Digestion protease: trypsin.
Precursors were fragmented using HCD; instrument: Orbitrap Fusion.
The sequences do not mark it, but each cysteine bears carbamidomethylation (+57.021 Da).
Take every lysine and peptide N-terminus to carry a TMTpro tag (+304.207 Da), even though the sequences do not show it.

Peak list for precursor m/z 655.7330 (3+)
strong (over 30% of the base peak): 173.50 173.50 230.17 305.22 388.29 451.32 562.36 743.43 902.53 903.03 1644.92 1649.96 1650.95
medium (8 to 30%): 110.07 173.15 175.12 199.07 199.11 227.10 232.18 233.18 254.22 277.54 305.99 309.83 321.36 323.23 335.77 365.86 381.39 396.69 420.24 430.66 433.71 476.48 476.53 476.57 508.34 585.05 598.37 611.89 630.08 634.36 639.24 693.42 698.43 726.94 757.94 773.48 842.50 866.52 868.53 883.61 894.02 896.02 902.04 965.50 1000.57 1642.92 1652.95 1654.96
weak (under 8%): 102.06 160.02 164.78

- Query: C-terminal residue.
  Lysine (K)

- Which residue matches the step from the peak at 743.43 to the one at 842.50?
  Delta = 99.07; match: valine (V) (residue mass 99.07).

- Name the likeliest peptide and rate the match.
  DKLGTVYEK, probability 99%

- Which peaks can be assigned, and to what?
  y1 = 451.32 | y3 = 743.43 | y4 = 842.50 | y6 = 1000.57 | y8++ = 773.48 | b1 = 420.24 | b5++ = 562.36 | b6++ = 611.89 | b7++ = 693.42 | b8++ = 757.94 | Imm-E = 102.06 | intact tag = 305.22

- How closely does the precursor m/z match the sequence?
  Calculated m/z: 655.7327; error: +0.4 ppm.

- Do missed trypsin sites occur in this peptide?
  Missed sites: 1, after K2.

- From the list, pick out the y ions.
  y1, y3, y4, y6 and y8.

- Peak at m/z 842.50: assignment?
  The peak at m/z 842.50 is the ion y4, which here means the last 4 residues (VYEK), charge 1+.